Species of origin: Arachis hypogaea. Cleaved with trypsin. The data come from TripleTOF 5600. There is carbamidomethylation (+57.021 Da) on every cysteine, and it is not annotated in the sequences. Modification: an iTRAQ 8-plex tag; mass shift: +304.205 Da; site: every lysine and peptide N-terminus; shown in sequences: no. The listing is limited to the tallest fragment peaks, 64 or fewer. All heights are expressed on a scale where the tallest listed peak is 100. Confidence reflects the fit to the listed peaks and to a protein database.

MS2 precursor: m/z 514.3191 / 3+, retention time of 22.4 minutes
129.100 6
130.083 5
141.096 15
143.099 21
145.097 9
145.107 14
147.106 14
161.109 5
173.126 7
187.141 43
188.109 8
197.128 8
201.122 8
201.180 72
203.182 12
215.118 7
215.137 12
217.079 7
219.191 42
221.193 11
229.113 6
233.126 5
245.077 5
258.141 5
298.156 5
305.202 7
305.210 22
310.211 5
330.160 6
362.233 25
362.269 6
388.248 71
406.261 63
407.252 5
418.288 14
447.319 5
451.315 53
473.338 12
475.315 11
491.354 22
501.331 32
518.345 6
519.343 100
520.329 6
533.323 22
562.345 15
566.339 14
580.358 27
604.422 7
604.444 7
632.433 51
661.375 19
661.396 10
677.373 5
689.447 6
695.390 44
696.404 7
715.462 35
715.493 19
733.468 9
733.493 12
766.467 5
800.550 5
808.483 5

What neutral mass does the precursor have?
Computed: 1539.935 Da. Method: (m/z − 1.00728) × 3.

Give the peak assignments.
451.315 (y1 +K), 580.358 (y2 +E), 695.390 (y3 +D), 808.483 (y4 +L), 406.261 (b1 +T), 519.343 (b2 +L), 632.433 (b3 +L), 733.468 (b4 +T), 562.345 (y2-H2O), 677.373 (y3-H2O), 501.331 (b2-H2O), 715.462 (b4-H2O), 491.354 (a2), 604.444 (a3), 197.128 (internal LT-H2O), 215.137 (internal LT), 217.079 (internal DE-CO), 245.077 (internal DE), 305.210 (tag ion)

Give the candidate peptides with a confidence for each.
TLLTLDEK [0.99]

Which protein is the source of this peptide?
Uncharacterized protein (Ahy_A10g046944, A0A445B116), residues 63 to 70 (shared; other genes: 1).

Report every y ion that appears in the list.
y1, y2, y3 and y4.

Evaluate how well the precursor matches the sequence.
+1.4 ppm, based on a calculated m/z of 514.3184.